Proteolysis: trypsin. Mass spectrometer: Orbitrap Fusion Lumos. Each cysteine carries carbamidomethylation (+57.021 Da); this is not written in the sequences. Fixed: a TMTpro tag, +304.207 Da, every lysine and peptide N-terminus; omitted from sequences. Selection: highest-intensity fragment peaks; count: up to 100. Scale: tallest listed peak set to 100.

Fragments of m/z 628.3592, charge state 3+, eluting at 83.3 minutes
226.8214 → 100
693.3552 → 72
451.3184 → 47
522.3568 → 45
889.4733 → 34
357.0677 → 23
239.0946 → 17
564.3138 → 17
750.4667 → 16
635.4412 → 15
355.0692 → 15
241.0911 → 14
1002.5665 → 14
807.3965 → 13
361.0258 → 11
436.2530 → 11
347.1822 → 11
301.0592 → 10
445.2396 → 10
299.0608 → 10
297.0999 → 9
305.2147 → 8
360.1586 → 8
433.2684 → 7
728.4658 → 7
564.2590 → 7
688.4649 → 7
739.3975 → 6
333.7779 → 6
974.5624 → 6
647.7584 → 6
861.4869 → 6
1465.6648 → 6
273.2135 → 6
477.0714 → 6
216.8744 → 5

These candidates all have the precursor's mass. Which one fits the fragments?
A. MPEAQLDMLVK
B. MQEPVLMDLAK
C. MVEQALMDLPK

Option B. Matched b and y ion counts: 2 for A, 9 for B and 2 for C.

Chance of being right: 99%
Annotated peaks: 693.3552 is b3, 451.3184 is y1, 522.3568 is y2, 889.4733 is b5, 564.3138 is b2, 750.4667 is y4, 635.4412 is y3, 1002.5665 is b6, 436.2530 is b1, 305.2147 is intact tag, 360.1586 is internal LMD, 974.5624 is a6, 861.4869 is a5